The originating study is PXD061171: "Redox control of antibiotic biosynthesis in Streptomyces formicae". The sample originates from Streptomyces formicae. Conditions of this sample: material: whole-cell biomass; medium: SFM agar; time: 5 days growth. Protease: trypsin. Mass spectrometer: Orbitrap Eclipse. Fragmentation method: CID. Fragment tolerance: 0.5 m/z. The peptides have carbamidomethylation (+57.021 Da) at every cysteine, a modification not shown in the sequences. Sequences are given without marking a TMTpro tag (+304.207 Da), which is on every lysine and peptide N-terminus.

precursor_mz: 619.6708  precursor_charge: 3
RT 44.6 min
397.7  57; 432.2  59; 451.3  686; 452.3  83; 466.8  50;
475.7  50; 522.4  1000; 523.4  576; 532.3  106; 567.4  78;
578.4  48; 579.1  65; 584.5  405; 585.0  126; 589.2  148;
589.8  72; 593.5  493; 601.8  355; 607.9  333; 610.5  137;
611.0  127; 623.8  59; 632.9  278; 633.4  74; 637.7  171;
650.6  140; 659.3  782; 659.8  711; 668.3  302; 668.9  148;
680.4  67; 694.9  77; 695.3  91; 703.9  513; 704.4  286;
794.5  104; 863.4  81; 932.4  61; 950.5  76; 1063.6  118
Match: NGSDNASINSAAK (0.99)
Monoisotopic mass: 1855.9885 Da
Bonds covered: 7 of 12
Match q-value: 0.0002
From protein: Putative lipoprotein (KY5_5078, A0A291QF03)
Measured neutral mass: 1855.991 Da
Order taken from the database: N1-A6
Identified fragments:
397.7 y_5++
432.2 b_6++
451.3 y_1
452.3 y_1 iso1
466.8 b_7-H2O++
475.7 b_7++
522.4 y_2
532.3 b_8++
589.2 b_9++
593.5 y_3
623.8 b_10-H2O++
632.9 b_10++
659.3 b_11-H2O++
668.3 b_11++
680.4 y_4
694.9 b_12-H2O++
703.9 b_12++
794.5 y_5
863.4 b_6
932.4 b_7-H2O
950.5 b_7
1063.6 b_8